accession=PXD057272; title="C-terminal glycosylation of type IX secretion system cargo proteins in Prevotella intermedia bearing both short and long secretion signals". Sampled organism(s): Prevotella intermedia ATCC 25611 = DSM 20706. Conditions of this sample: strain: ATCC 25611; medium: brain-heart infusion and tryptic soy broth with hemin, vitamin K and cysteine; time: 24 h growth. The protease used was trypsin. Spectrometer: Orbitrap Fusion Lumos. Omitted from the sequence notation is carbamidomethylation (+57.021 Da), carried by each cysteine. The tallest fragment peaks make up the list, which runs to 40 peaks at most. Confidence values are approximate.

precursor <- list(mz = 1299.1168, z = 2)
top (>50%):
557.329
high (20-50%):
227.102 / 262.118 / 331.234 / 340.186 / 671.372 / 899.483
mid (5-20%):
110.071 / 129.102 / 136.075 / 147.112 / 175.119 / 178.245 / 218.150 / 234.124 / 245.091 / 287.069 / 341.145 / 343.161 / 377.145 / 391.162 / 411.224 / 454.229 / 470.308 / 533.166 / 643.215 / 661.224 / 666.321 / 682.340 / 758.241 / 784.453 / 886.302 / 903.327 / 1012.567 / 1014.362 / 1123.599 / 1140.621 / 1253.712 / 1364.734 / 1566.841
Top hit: [+42.0106]-M[+15.9949]DNNQNQQGQQLQIDLNPEIAK (secure, 99%)
Formula: C106H173N33O41S | Theoretical neutral mass: 2596.2187 Da | Share of listed intensity explained: 82% | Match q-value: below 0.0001 | Order not fixed by the main ion series: M1-N4, N6-Q7, G9-Q11, P18-E19
Fragment assignments:
129.102  y1-H2O
147.112  y1
218.150  y2
227.102  int(PE)
287.069  b2-H2O
331.234  y3
340.186  int(PEI)
341.145  int(NPE)
343.161  int(DLN)
411.224  int(PEIA)
454.229  int(LNPE)
533.166  b4
557.329  y5
643.215  b5-H2O
661.224  b5
671.372  y6
758.241  b6-NH3
784.453  y7
886.302  b7-NH3
899.483  y8
903.327  b7
1012.567  y9
1014.362  b8-NH3
1123.599  y10-NH3
1140.621  y10
1253.712  y11
1364.734  y12-NH3
1566.841  y14